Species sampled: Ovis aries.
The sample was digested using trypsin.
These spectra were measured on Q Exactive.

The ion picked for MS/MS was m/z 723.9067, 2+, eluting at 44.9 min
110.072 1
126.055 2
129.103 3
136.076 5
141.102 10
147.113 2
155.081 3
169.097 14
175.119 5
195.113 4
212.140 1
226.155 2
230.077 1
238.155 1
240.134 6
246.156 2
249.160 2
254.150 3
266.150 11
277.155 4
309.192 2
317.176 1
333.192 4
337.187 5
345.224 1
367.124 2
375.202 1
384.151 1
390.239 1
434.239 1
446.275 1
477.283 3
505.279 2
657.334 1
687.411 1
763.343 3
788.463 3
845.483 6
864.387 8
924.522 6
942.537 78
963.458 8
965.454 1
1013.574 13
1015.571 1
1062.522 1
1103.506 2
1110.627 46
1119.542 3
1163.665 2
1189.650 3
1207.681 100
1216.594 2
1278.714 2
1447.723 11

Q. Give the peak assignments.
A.
- 175.119: y1 +R
- 687.411: y6
- 788.463: y7 +T
- 845.483: y8 +G
- 942.537: y9 +P
- 1013.574: y10 +A
- 1110.627: y11 +P
- 1207.681: y12 +P
- 1278.714: y13 +A
- 169.097: b2 +PA
- 240.134: b3 +A
- 337.187: b4 +P
- 434.239: b5 +P
- 505.279: b6 +A
- 924.522: y9-H2O
- 141.102: a2
- 212.140: a3
- 309.192: a4
- 477.283: a6
- 155.081: int. PG
- 195.113: int. PP
- 266.150: int. APP

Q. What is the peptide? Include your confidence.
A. PAAPPAPGTGQLTLR (confidence 99%)

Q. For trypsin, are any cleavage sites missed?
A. Count: 0.

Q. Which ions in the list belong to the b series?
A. b2, b3, b4, b5 and b6.